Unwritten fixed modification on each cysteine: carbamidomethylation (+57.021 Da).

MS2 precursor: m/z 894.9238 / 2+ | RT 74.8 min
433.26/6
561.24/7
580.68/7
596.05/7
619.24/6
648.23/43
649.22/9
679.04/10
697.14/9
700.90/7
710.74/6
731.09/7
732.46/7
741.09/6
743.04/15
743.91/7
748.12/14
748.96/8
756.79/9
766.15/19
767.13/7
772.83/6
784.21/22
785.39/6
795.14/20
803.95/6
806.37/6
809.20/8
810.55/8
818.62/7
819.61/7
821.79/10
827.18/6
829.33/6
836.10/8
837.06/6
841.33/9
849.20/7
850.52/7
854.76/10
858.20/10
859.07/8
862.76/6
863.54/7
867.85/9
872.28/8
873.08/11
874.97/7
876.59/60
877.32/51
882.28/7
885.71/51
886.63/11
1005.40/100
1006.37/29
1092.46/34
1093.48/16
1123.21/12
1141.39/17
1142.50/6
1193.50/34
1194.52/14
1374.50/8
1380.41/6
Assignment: FFN[Deamidated]GETSPLFSQSQAK (prob. 0.90)
Modifications: deamidation on N3 | Elemental formula: C81H117N19O27 | Precursor mass error: -2.0 ppm | Intensity explained: 50% | Bond coverage: 7 of 15 | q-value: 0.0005 | From protein: Diaminopropionate ammonia-lyase (ygeX, P66901) | Order not fixed by the main ion series: F2-E5, P8-F10, S13-K16
Labelled peaks:
433.26  y4
561.24  y5
648.23  y6
1005.40  y9
1092.46  y10
1193.50  y11
821.79  y15++
596.05  b5
697.14  b6
784.21  b7
1141.39  b10
679.04  b6-H2O
766.15  b7-H2O
885.71  prec-H2O++
649.22  y6 iso1
785.39  b7 iso1
1006.37  y9 iso1
1093.48  y10 iso1
1142.50  b10 iso1
1194.52  y11 iso1

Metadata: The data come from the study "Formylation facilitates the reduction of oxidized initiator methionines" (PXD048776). Material from Escherichia coli was analysed. Proteins were proteolysed with trypsin. Fragmentation was done with CID. Fragment masses are of low resolution, good to about 0.5 m/z.